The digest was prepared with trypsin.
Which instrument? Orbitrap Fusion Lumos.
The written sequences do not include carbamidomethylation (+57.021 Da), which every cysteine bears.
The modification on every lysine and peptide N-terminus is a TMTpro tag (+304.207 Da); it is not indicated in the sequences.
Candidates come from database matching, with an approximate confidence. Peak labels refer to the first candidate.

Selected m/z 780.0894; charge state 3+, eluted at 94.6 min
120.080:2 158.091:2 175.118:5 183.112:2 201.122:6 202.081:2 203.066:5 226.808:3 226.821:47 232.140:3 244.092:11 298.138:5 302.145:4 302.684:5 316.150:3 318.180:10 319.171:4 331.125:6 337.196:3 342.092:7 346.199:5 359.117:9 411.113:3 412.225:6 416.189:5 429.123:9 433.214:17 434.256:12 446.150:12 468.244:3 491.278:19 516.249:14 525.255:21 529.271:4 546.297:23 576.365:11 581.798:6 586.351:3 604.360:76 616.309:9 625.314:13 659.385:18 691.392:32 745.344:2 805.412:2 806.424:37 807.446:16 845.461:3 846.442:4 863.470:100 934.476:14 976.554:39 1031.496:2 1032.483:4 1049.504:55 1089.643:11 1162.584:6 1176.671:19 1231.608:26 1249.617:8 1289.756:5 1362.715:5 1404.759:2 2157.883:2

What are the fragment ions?
- y1+, 175.118
- y2+, 232.140
- y3+, 319.171
- y4+, 433.214
- y5+, 546.297
- y6+, 659.385
- y8+, 863.470
- y9+, 976.554
- y10+, 1089.643
- y11+, 1176.671
- y12+, 1289.756
- b1+, 434.256
- b2+, 491.278
- b3+, 604.360
- b4+, 691.392
- b5+, 806.424
- b6+, 934.476
- b7+, 1049.504
- b8+, 1162.584
- b9+, 1249.617
- b10+, 1362.715
- y1-NH3+, 158.091
- y3-NH3+, 302.145
- y4-NH3+, 416.189
- y5-NH3+, 529.271
- y8-H2O+, 845.461
- y8-NH3+, 846.442
- b3-H2O+, 586.351
- b7-H2O+, 1031.496
- b7-NH3+, 1032.483
- b9-H2O+, 1231.608
- a3+, 576.365
- internal-IS-H2O, 183.112
- internal-IS, 201.122
- internal-NS, 202.081
- internal-SD, 203.066
- internal-DQ, 244.092
- internal-ISD-H2O, 298.138
- internal-ISD, 316.150
- internal-LGF, 318.180
- internal-SDQ, 331.125
- internal-DQD, 359.117
- internal-SDQD, 446.150
- imm(F), 120.080

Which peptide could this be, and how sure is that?
EGISDQDLSLLGFILNSGR, very strong, 99%